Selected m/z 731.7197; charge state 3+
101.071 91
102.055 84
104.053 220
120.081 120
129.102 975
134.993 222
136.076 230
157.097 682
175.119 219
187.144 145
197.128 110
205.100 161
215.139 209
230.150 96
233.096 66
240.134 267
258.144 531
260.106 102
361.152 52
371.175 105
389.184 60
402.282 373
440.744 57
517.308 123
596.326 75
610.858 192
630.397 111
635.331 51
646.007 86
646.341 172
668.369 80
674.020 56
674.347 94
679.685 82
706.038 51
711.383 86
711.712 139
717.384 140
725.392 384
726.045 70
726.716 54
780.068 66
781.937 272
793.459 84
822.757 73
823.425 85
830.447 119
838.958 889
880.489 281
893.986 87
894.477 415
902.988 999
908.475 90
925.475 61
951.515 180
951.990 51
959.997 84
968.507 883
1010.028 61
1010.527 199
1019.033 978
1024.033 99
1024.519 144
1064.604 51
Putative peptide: (carb)-ITMQNLNDRLASYLDKVR
Probability: 50%
Competing matches: (carb)-LTMQNLNDRLASYLDKVR 50%
Measured neutral mass: 2192.137 Da
Explained peaks, taking the likeliest candidate:
175.12	y1
402.28	y3
517.31	y4
630.40	y5
793.46	y6
880.49	y7
440.74	y7++
951.52	y8
1064.60	y9
610.86	y10++
668.37	y11++
725.39	y12++
781.94	y13++
838.96	y14++
902.99	y15++
968.51	y16++
646.01	y16+++
1019.03	y17++
679.69	y17+++
157.10	b1
258.14	b2
389.18	b3
1010.03	b17++
830.45	y14-NH3++
893.99	y15-H2O++
894.48	y15-NH3++
960.00	y16-NH3++
1010.53	y17-NH3++
240.13	b2-H2O
371.18	b3-H2O
129.10	a1
230.15	a2
726.05	p-NH3+++
205.10	int. TM-CO
233.10	int. TM
260.11	int. MQ
361.15	int. TMQ
101.07	Imm-Q
104.05	Imm-M
136.08	Imm-Y
646.34	y16+++ iso1

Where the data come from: Sample from Homo sapiens. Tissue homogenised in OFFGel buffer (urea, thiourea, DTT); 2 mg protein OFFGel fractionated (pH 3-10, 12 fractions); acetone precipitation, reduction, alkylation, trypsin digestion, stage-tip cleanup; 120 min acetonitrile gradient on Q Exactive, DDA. Sample conditions: run type: fraction series; material: ureter tissue; clinical group: healthy; extract: whole tissue protein extract, OFFGel isoelectric focusing prefractionation, tryptic digest; method: Q Exactive, 120 min reversed-phase gradient, DDA; fraction: OFFGel fraction 3. Protease: trypsin. Which fragmentation method? HCD.